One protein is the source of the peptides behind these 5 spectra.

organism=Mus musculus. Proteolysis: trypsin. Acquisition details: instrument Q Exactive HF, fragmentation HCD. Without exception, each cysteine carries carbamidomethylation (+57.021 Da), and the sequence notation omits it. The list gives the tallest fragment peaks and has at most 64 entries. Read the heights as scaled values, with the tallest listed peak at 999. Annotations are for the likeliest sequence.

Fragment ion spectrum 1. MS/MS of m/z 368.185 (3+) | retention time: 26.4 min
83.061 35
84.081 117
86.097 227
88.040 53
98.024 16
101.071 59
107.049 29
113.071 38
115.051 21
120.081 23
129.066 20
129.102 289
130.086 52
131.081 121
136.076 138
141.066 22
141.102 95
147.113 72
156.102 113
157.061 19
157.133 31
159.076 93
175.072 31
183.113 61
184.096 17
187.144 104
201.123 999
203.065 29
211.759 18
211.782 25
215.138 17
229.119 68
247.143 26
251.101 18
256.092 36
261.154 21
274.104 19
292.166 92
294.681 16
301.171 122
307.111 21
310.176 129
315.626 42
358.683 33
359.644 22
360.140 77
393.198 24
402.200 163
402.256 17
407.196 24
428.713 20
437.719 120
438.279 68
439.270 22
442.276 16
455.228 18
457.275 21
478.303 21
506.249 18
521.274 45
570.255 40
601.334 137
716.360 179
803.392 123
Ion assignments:
y1+ 147.113
y2+ 310.176
y4+ 601.334
y4++ 301.171
y5+ 716.360
y5++ 358.683
y6+ 803.392
y6++ 402.200
y7++ 437.719
b2+ 229.119
y1-H2O+ 129.102
y1-NH3+ 130.086
y2-H2O+ 292.166
y6-H2O++ 393.198
y7-H2O++ 428.713
a1+ 88.040
a2+ 201.123
int AS-CO 131.081
int AS-H2O 141.066
int AS 159.076
int SD-CO 175.072
int SD 203.065
int ASD-H2O 256.092
int ASD 274.104
int YKY 455.228
int DYKY 570.255
Imm-K-NH3 84.081
Imm-L/I 86.097
Imm-Y 136.076
Plausible peptides:
#1 DIASDYKYK - 99%

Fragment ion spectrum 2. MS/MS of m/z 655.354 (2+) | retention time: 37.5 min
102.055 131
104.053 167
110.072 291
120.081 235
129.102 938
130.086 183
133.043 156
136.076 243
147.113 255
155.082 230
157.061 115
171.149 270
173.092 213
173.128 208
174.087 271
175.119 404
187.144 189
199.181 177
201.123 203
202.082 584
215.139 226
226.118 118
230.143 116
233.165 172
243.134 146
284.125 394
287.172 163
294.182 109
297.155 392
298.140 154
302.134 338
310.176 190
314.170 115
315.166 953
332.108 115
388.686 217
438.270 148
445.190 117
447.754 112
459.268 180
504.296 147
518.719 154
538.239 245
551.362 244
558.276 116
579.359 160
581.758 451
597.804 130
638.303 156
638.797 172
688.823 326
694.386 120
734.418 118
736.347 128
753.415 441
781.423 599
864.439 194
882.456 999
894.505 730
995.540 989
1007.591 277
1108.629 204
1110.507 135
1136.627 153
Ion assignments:
y1+ 147.113
y2+ 310.176
y3+ 438.270
y6+ 753.415
y7+ 882.456
y8+ 995.540
y9+ 1108.629
b2+ 202.082
b3+ 315.166
y1-H2O+ 129.102
y1-NH3+ 130.086
y7-H2O+ 864.439
b3-H2O+ 297.155
b3-NH3+ 298.140
a2+ 174.087
a3+ 287.172
int ESD 332.108
int IESD 445.190
Imm-E 102.055
Imm-Y 136.076
Plausible peptides:
#1 NSLIESDLKYK - 99%
Looks chimeric with: ATEILSDKIYR, charge 2, m/z 654.86; its peaks: b2+ 173.092, y1+ 175.119, b3+ 302.134, y4+ 579.359, y5+ 694.386, y6+ 781.423, y7+ 894.505, y8+ 1007.591, y9+ 1136.627

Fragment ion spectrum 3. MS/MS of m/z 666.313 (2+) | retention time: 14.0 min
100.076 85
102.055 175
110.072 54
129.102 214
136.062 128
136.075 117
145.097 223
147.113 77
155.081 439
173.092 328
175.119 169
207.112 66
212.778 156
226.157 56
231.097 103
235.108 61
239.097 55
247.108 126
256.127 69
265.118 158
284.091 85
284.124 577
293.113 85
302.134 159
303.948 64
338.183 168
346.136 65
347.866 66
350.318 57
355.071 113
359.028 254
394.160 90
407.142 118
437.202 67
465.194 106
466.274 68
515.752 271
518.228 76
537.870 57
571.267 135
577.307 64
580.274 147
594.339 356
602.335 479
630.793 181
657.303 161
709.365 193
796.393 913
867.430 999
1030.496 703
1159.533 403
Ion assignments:
y1+ 175.119
y2+ 338.183
y3+ 466.274
y4+ 594.339
y5+ 709.365
y6+ 796.393
y7+ 867.430
y8+ 1030.496
y8++ 515.752
y9+ 1159.533
y9++ 580.274
y10++ 630.793
b2+ 173.092
b3+ 302.134
b4+ 465.194
y4-NH3+ 577.307
y9-H2O++ 571.267
b2-H2O+ 155.081
b3-H2O+ 284.124
b5-H2O+ 518.228
a2+ 145.097
a4+ 437.202
precursor-H2O++ 657.303
int YA-CO 207.112
int TE 231.097
int YA 235.108
int EY-CO 265.118
int EY 293.113
int TEY 394.160
Imm-E 102.055
Imm-Y 136.075
Plausible peptides:
#1 ATEYASDQKYR - 99%

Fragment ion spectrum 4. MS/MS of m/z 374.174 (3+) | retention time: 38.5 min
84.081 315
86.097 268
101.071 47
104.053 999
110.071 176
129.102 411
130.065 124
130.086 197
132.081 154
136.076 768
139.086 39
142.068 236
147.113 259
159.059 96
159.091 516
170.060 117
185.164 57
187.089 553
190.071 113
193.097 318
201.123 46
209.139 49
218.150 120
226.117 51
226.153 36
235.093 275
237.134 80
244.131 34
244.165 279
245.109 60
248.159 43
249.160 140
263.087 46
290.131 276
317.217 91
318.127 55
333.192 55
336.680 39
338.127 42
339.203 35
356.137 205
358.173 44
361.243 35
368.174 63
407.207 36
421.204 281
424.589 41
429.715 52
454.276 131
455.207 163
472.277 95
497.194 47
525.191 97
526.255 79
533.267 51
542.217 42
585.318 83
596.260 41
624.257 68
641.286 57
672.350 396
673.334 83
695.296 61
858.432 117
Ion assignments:
y1+ 147.113
y2+ 218.150
y3+ 317.217
y4+ 454.276
y5+ 585.318
y6+ 672.350
y6++ 336.680
y7+ 858.432
y7++ 429.715
b2+ 263.087
y1-H2O+ 129.102
y1-NH3+ 130.086
y2-NH3+ 201.123
y7-NH3++ 421.204
a2+ 235.093
precursor-H2O+++ 368.174
int SMH-H2O 338.127
int SMH 356.137
int SMHV 455.207
int WSMH 542.217
Imm-K-NH3 84.081
Imm-M 104.053
Imm-H 110.071
Imm-W 159.091
Plausible peptides:
#1 MMWSMHVAK - 99%

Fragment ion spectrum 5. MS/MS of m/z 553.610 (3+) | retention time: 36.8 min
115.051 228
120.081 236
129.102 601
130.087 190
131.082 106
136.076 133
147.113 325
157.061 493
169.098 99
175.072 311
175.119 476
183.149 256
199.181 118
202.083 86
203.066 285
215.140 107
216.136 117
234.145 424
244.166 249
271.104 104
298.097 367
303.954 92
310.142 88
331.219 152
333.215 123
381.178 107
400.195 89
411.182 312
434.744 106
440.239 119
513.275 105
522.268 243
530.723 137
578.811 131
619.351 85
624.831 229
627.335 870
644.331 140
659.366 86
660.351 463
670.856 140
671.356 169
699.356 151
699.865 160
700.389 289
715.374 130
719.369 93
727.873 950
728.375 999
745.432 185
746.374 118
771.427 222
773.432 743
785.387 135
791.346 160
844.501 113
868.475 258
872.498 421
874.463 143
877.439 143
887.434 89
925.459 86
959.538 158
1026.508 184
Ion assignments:
y1+ 175.119
y3+ 440.239
y5+ 700.389
y6+ 771.427
y7+ 868.475
y7++ 434.744
y11++ 624.831
b2+ 298.097
b3+ 411.182
b7+ 791.346
Imm-F 120.081
Plausible peptides:
#1 CHIPPDAPAFIQHR - 99%
Looks chimeric with: RQDLFIVSK, charge 2, m/z 553.32; its peaks: y1+ 147.113, y2+ 234.145, y3+ 333.215, b3+ 400.195, b4+ 513.275, b5+ 660.351, b6+ 773.432, b7+ 872.498, b8+ 959.538

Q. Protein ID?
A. Nebulin (Neb, A0A571BF58).